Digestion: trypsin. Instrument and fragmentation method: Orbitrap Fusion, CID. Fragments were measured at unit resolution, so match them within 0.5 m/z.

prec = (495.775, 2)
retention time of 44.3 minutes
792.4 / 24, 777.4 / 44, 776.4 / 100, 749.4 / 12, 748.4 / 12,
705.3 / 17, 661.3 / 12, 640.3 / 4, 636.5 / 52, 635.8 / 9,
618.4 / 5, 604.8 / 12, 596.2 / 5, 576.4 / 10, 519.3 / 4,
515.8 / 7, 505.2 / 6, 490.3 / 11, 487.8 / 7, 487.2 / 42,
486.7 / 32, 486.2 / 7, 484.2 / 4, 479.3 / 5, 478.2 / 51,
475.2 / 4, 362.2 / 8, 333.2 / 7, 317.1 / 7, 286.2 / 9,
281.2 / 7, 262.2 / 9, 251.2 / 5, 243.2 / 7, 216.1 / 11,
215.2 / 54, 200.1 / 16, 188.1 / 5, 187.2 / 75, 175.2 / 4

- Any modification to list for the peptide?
  Negative.

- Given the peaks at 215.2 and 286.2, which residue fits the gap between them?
  For a gap of 71.0, the match is alanine (A), with residue mass 71.0.

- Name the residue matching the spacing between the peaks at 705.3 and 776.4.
  Delta = 71.1; match: alanine (A) (residue mass 71.0).

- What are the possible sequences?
  TLAETISAGK
Conf.: very strong, 98%

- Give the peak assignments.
  187.2 a2; 215.2 b2; 286.2 b3; 362.2 y4; 475.2 y5; 487.2 precursor-H2O²⁺; 576.4 y6; 705.3 y7; 776.4 y8; 777.4 y8 isotope